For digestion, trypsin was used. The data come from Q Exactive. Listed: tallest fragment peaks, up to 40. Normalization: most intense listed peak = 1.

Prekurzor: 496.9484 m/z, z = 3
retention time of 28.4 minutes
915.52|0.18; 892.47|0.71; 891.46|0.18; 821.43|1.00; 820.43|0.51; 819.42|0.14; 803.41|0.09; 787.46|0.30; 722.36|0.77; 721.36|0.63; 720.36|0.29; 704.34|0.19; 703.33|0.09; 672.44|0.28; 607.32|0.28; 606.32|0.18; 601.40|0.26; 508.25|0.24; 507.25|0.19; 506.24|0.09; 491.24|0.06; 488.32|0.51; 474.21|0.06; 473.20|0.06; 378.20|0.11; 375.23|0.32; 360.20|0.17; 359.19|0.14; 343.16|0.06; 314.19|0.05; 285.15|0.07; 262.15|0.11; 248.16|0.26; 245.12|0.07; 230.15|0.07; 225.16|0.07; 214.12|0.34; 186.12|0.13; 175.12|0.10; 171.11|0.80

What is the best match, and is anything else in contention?
1. KTESKQDALLLSR, 90%

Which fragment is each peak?
175.12 y1, 262.15 y2, 375.23 y3, 488.32 y4, 601.40 y5, 672.44 y6, 787.46 y7, 915.52 y8, 230.15 b2, 359.19 b3, 245.12 y2-NH3

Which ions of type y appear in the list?
y1, y2, y3, y4, y5, y6, y7 and y8.

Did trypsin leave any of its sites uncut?
Count: 2. Location: after K1 and K5.

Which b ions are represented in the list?
b2 and b3.

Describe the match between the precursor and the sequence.
Error -5.0 ppm vs. calculated m/z 496.9509.